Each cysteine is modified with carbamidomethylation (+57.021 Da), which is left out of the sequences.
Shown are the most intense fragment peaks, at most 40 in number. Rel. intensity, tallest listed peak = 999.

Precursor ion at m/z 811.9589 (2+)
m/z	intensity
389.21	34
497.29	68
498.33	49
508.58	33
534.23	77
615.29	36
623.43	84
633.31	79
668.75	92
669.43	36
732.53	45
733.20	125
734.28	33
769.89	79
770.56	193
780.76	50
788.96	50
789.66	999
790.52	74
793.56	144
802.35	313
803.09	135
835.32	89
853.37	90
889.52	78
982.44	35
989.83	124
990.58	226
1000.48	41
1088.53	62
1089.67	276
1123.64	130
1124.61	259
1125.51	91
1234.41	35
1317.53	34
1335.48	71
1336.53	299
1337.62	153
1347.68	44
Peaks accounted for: {"y3-H2O+": 389.21, "b4-H2O+": 534.23, "y5-NH3+": 615.29, "a5+": 623.43, "b5-H2O+": 633.31, "precursor-H2O++": 803.09, "b9+": 1088.53}
Rank 1: FFCPVILNPKLFK
Reliability: toss-up
Lower-ranked matches: none in contention

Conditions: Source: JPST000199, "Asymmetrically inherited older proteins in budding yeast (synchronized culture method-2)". Taxon: Saccharomyces cerevisiae. Sample details: run type: fraction series; material: daughter cells; time: one synchronized cell cycle from virgin G1 cells; fraction: 2. Peptides were produced with trypsin as the protease. Analysis was carried out on LTQ Orbitrap. Fragment tolerance: 0.5 m/z.